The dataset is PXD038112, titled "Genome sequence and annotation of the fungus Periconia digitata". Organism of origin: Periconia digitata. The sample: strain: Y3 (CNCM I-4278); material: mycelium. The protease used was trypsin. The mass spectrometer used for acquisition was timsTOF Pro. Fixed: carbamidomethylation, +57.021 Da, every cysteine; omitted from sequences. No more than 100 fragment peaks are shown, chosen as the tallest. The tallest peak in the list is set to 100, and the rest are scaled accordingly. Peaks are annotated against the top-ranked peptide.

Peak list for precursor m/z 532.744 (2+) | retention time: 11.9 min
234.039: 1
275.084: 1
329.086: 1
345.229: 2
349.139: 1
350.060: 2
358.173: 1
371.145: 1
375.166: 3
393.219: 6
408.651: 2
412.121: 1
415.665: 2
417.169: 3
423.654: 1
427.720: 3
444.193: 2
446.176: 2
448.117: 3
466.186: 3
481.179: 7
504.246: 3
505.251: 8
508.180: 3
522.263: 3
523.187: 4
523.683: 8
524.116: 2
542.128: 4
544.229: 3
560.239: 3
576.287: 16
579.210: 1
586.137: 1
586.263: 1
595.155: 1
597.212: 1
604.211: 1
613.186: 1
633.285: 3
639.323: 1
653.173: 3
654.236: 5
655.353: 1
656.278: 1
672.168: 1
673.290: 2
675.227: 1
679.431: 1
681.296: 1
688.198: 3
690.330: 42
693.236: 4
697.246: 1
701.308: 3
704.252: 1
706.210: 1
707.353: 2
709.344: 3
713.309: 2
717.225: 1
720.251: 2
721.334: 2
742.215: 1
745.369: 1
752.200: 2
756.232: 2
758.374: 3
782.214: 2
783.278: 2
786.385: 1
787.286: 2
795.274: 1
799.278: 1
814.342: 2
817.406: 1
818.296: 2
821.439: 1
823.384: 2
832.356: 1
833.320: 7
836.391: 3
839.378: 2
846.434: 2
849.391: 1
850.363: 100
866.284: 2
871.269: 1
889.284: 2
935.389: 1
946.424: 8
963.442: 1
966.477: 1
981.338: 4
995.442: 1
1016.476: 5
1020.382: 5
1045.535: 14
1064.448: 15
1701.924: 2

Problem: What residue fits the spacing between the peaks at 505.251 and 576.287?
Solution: The observed gap, 71.036, agrees with the residue mass of alanine (A), 71.037.

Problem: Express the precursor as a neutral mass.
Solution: Applying (m/z − 1.00728) × 2 yields 1063.473 Da.

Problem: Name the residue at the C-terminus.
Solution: Arginine (R).

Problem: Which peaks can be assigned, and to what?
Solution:
- 505.251: y4
- 576.287: y5
- 690.330: y6
- 850.363: y7
- 963.442: y8
- 375.166: b3
- 417.169: y7-NH3++
- 946.424: y8-NH3

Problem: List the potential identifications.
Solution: TLCNACGLR, 0.99